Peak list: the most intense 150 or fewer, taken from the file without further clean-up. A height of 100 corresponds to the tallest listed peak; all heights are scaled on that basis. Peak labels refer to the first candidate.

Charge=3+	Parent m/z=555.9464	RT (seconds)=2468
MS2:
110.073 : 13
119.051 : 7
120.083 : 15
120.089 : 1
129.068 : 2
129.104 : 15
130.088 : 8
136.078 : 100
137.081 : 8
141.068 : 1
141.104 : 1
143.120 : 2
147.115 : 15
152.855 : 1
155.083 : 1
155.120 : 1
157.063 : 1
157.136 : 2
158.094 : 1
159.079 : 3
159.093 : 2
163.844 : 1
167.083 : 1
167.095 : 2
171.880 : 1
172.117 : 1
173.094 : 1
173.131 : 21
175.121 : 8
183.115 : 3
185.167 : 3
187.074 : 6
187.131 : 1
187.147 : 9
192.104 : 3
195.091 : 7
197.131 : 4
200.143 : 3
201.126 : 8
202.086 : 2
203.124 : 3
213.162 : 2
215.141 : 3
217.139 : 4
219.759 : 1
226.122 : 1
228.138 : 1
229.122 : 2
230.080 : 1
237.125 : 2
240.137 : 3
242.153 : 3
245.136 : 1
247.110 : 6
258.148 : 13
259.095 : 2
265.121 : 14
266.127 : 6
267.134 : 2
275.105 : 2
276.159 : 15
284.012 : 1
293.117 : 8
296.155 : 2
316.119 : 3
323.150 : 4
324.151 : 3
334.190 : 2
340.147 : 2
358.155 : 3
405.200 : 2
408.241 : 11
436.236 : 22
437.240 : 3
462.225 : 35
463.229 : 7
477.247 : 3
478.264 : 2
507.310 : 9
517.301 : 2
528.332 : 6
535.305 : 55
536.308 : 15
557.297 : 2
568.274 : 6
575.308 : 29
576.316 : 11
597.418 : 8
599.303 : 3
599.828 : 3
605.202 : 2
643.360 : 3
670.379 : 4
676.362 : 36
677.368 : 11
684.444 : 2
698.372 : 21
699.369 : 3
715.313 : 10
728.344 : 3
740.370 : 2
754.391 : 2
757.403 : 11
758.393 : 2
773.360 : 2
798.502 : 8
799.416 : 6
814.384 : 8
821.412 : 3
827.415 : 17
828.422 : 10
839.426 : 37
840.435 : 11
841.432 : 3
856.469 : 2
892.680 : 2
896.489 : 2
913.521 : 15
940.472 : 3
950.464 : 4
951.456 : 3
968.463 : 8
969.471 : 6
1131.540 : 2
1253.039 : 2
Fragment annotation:
- y1 +K, 147.115
- y2 +E, 276.159
- y3 +E, 405.200
- y4 +G, 462.225
- y5 +L, 575.308
- y6 +T, 676.362
- y7 +Y, 839.426
- y8 +E, 968.463
- y9 +Y, 1131.540
- b2 +GH, 195.091
- b4 +AG, 323.150
- b5 +L, 436.236
- b6 +V, 535.305
- b7 +Y, 698.372
- b8 +E, 827.415
- y1-H2O, 129.104
- y1-NH3, 130.088
- y2-H2O, 258.148
- y7-H2O, 821.412
- y8-H2O, 950.464
- b6-H2O, 517.301
- a2, 167.095
- a5, 408.241
- a6, 507.310
- a7, 670.379
- a8, 799.416
- internal AG, 129.068
- internal GE-CO, 159.079
- internal LV-CO, 185.167
- internal GE, 187.074
- internal TL-CO, 187.147
- internal TL-H2O, 197.131
- internal LV, 213.162
- internal TL, 215.141
- internal YT-CO, 237.125
- internal AGL, 242.153
- internal YT-H2O, 247.110
- internal EE, 259.095
- internal YT, 265.121
- internal HAG, 266.127
- internal YE-H2O, 275.105
- internal YE, 293.117
- internal GEE, 316.119
- imm(H), 110.073
- imm(Y), 136.078
- imm(Y) 13C, 137.081
- b5 13C, 437.240
- y4 13C, 463.229
- b6 13C, 536.308
- y5 13C, 576.316
- y6 13C, 677.368
- b8 13C, 828.422
- y7 13C, 840.435
- y7 13C2, 841.432
- y8 13C, 969.471
Candidate: GHAGLVYEYTLGEEK
Match confidence: confident, 99%
PTMs: none | Elemental formula: C75H112N18O25 | Explained intensity: 73% | Cleavages seen: 12 of 14 | Order not fixed by the main ion series: G1-H2, A3-G4

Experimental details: Derived from Homo sapiens. Dissociation method: HCD.